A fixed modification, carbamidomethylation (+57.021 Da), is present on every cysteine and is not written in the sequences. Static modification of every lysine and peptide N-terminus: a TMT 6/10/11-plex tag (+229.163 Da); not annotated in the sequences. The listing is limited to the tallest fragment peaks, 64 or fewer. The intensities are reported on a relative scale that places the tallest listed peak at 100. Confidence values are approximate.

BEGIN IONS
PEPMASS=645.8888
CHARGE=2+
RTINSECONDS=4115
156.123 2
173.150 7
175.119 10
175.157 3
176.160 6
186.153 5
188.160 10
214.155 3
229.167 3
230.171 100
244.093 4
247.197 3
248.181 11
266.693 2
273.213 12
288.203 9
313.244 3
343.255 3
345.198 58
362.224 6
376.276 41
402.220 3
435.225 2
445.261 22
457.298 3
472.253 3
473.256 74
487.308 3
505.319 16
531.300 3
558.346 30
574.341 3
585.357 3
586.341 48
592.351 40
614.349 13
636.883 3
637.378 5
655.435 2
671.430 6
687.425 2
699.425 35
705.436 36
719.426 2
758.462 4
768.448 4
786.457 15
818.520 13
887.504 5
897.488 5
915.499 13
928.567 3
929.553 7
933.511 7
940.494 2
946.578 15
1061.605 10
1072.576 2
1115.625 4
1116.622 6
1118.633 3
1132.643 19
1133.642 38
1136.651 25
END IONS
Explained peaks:
- whole tag, 230.171
- b1, 345.198
- y1, 376.276
- a2, 445.261
- b2, 473.256
- y2-H2O, 487.308
- y2, 505.319
- a3, 558.346
- y3-H2O, 574.341
- b3, 586.341
- y3, 592.351
- parent-H2O^2+, 636.883
- parent-NH3^2+, 637.378
- a4, 671.430
- y4-H2O, 687.425
- b4, 699.425
- y4, 705.436
- a5, 758.462
- b5-H2O, 768.448
- b5, 786.457
- y5, 818.520
- a6, 887.504
- b6-H2O, 897.488
- b6, 915.499
- y6-H2O, 928.567
- y6-NH3, 929.553
- y6, 946.578
Sequence: DQILSEK
ID confidence: 99%
Chemical formula: C51[13C]8H101N11[15N]2O18 | Calculated monoisotopic mass: 1289.7597 Da | Intensity explained: 71% | Protein match: Microtubule-associated protein 1A (Map1a, Q9QYR6) | Location: 1356-1362 | Taxon: Mus musculus | Order not fixed by the main ion series: none

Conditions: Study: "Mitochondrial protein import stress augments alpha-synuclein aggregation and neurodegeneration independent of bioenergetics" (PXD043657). The sample comes from Mus musculus. The sample: material: spinal cord, Triton X-100 insoluble fraction; extract: 0.5% Triton X-100 insoluble fraction. Proteolytic enzyme: trypsin. MS instrument: Orbitrap Fusion Lumos.